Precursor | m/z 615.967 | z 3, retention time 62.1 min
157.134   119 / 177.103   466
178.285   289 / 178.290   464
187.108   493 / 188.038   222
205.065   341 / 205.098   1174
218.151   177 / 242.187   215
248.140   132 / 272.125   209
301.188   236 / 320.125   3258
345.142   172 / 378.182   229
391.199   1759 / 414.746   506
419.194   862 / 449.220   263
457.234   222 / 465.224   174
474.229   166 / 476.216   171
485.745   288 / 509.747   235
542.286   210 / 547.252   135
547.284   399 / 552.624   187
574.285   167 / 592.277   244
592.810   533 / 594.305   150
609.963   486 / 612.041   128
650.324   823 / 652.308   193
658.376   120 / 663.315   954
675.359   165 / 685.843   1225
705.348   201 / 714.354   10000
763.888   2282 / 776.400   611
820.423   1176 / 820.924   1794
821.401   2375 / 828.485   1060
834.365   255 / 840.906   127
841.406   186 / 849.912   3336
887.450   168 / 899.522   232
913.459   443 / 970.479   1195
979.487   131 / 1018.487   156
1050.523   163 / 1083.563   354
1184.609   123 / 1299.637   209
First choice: FGDVGADTLGHIAE[+14.0157]AC[+57.0215]AK
How sure: strong, 90%
Other possibilities: none found
PTMs: methylation on E14 and carbamidomethylation on C16; Calculated monoisotopic mass: 1844.8727 Da; Share of listed intensity explained: 78%; Bonds covered: 16 of 17; Source protein: Phosphopentomutase (deoB, P0A6K8); Residues: 23-40; Observed mass: 1844.879 Da; Order taken from the database: A17-K18
Fragment annotation: 714.354 -> y14²⁺ | 849.912 -> y17²⁺ | 320.125 -> b3 | 821.401 -> y16²⁺ | 763.888 -> y15²⁺ | 391.199 -> a4 | 685.843 -> y13²⁺ | 970.479 -> y9 | 205.098 -> b2 | 663.315 -> y6 | 419.194 -> b4 | 650.324 -> y12²⁺ | 776.400 -> y7 | 592.810 -> y11²⁺ | 609.963 -> p-H2O³⁺ | 177.103 -> a2 | 913.459 -> y8 | 1083.563 -> y10 | 485.745 -> y9²⁺ | 449.220 -> y4 | 592.277 -> y5 | 378.182 -> y3 | 457.234 -> y8²⁺ | 542.286 -> y10²⁺ | 1299.637 -> y12 | 272.125 -> internal-GDV | 705.348 -> y14-H2O²⁺ | 841.406 -> y17-NH3²⁺ | 218.151 -> y2 | 345.142 -> internal-GADT | 476.216 -> b5 | 547.252 -> b6 | 840.906 -> y17-H2O²⁺ | 1184.609 -> y11

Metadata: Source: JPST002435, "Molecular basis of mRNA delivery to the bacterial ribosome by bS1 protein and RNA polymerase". Origin (species): Escherichia coli. The sample: fraction: peptide SEC fraction 9. The protease here was trypsin. Measured on Orbitrap Fusion Lumos (HCD).